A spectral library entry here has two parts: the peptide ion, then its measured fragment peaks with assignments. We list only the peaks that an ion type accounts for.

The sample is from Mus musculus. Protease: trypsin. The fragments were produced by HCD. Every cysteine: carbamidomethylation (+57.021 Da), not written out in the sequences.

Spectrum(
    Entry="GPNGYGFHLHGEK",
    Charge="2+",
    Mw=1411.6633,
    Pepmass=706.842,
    m_z=[110.072,127.087,129.102,130.087,136.076,147.113,155.082,258.145,333.176,470.236,583.317,720.374,924.464,1087.528],
    y=[378,999,863,321,362,646,357,245,291,896,245,306,322,233],
    ion=["imm. H","a2","y1-H2O","y1-NH3","imm. Y","y1","b2","y2-H2O","y3","y4","y5","y6","y8","y9"]
)
Certainty: 0.99